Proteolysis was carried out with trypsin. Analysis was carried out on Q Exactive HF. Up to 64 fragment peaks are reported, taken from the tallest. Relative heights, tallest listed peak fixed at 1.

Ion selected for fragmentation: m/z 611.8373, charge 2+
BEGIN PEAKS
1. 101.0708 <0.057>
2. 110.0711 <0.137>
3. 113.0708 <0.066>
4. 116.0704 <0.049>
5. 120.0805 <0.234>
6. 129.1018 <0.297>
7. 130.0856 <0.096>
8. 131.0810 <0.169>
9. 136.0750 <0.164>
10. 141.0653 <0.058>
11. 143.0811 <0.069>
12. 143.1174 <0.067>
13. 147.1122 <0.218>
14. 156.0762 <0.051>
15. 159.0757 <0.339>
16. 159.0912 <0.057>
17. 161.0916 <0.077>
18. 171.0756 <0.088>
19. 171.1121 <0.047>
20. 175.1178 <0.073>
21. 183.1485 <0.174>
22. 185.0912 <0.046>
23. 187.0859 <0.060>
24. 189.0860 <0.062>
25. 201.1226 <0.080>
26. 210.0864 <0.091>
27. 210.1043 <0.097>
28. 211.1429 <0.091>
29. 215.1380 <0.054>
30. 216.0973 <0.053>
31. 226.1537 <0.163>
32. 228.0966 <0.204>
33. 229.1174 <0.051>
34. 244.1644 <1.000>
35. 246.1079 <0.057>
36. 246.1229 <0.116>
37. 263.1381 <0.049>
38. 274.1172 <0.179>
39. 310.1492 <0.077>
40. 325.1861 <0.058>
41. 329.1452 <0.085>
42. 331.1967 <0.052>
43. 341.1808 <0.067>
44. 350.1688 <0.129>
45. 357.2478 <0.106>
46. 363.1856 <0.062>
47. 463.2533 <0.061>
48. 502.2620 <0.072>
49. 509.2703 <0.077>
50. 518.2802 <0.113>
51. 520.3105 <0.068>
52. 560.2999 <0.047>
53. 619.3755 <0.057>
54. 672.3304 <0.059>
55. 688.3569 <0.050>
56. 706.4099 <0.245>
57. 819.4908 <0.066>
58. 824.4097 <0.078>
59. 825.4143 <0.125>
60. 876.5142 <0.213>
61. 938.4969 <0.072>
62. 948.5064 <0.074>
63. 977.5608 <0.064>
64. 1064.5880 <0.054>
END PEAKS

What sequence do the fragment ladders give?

The 2+ precursor at m/z 611.8373 corresponds to a neutral mass of 1221.660 Da.

We read the y series from the C-terminus, starting from water plus a proton (19.018):
y1 147.1122: +128.0944 = K
y2 244.1644: +97.0522 = P
y3 357.2478: +113.0834 = L/I
y4 520.3105: +163.0627 = Y
y5 619.3755: +99.0650 = V
y6 706.4099: +87.0344 = S
y7 819.4908: +113.0809 = L/I
y8 876.5142: +57.0234 = G
y9 977.5608: +101.0466 = T
y10 1064.5880: +87.0272 = S
MH+ minus the last y ion: 158.08 = a gap that fits A + S, or G + T (order open)

The b-ion series, read from the N-terminus, with a start of 1.007 (one proton):
b2 159.0757: +158.0684 = a gap that fits A + S, or G + T (order open)
b3 246.1079: +87.0322 = S

The steps fix {158.0684}STGLSVYLPK, where a mass stands for residues that they leave open. L is written for L/I.

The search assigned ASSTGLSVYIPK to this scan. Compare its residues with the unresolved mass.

The gap of 158.0684 is AS, calculated 158.069.
Its calculated mass is 1221.661 Da, and the precursor gives 1221.660.

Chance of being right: 0.99
Ions assigned:
* 129.1018 = y1-H2O+
* 130.0856 = y1-NH3+
* 131.0810 = a2+
* 136.0750 = Imm-Y
* 141.0653 = b2-H2O+
* 143.1174 = internal-GL-CO
* 147.1122 = y1+
* 159.0757 = b2+
* 161.0916 = internal-ST-CO
* 171.0756 = internal-ST-H2O
* 171.1121 = internal-GL
* 183.1485 = internal-IP-CO
* 189.0860 = internal-ST
* 201.1226 = internal-LS
* 211.1429 = internal-IP
* 226.1537 = y2-H2O+
* 228.0966 = b3-H2O+
* 244.1644 = y2+
* 246.1079 = b3+
* 263.1381 = internal-VY
* 329.1452 = b4-H2O+
* 350.1688 = internal-SVY
* 357.2478 = y3+
* 463.2533 = internal-LSVY
* 520.3105 = y4+
* 619.3755 = y5+
* 706.4099 = y6+
* 819.4908 = y7+
* 876.5142 = y8+
* 977.5608 = y9+
* 1064.5880 = y10+